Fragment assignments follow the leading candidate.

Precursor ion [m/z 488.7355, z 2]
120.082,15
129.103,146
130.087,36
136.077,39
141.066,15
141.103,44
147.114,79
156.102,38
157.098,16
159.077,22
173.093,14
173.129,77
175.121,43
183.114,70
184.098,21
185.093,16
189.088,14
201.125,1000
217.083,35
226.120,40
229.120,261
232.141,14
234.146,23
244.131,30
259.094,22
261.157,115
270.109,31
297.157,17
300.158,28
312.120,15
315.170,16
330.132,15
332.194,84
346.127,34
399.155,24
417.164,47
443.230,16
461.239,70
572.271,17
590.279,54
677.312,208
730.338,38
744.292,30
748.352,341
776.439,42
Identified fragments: 147.114 y1 +K, 261.157 y2 +N, 332.194 y3 +A, 461.239 y4 +E, 590.279 y5 +E, 677.312 y6 +S, 748.352 y7 +A, 229.120 b2 +DL, 300.158 b3 +A, 129.103 y1-18, 130.087 y1-17, 244.131 y2-17, 315.170 y3-17, 443.230 y4-18, 572.271 y5-18, 730.338 y7-18, 201.125 a2, 141.066 int(AS-18), 159.077 int(AS), 189.088 int(SE-28), 217.083 int(SE), 259.094 int(EE), 312.120 int(EEA-18), 330.132 int(EEA), 346.127 int(SEE), 417.164 int(ASEE)
Suggested sequence: DLASEEANK - 80%; IDASEEANK - 20%
Neutral mass: 975.456 Da

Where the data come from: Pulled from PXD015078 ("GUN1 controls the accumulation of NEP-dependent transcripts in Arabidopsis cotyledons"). This one is from Arabidopsis thaliana. Sample conditions: strain: Col-0; genotype: wild type; material: seedlings (cotyledons); treatment: lincomycin; time: 6 days after sowing; extract: soluble protein fraction. Digestion was done with trypsin. The spectra were recorded on Q Exactive.